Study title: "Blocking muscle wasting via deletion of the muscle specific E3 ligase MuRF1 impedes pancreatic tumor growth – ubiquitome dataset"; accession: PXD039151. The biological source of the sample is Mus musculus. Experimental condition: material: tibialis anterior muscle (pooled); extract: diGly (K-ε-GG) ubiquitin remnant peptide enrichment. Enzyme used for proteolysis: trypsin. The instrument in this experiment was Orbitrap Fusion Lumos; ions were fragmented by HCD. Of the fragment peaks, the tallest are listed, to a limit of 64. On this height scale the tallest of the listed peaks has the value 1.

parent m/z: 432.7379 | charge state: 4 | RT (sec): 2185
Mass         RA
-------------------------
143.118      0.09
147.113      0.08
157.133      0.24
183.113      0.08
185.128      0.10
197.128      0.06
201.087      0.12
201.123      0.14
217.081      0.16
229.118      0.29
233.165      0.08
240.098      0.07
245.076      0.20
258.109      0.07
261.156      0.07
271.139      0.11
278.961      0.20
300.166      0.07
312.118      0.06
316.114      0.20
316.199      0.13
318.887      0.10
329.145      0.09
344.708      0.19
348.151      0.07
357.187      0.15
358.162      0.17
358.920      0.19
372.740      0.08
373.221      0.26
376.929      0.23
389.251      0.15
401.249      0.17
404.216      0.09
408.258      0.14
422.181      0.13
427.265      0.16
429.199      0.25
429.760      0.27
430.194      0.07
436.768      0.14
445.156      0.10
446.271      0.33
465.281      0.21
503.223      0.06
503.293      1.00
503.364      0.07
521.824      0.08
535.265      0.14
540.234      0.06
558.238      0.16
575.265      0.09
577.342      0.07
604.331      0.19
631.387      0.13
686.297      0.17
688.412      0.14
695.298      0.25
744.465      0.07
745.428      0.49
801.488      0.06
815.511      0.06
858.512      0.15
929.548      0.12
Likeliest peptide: LDEAEQLALK[GG]GGK[GG]K
Confidence: 45%
Close rivals: LDEAEQIALK[GG]GGK[GG]K [45%]
Measured neutral mass: 1726.922 Da
Explained peaks for the first candidate: y4 503.293, y5 745.428, y3 446.271, b2 229.118, y6 2+ 429.760, y5 2+ 373.221, b4 429.199, internal-LA-CO 157.133, y7 2+ 465.281, internal-DE 245.076, internal-DEA 316.114, b3 358.162, b6 686.297, internal-DE-CO 217.081, b5 558.238, internal-ALK[GG] 427.265, y6 858.512, internal-K[GG]GG 357.187, y2 389.251, a2 201.123, internal-EA 201.087, y7 929.548, internal-LA 185.128, internal-DEAE 445.156, internal-AEQ 329.145, y1 147.113, y8 2+ 521.824, internal-EQ-H2O 240.098, internal-K[GG]G 300.166, y9-NH3 2+ 577.342, internal-EQ 258.109, b5-H2O 540.234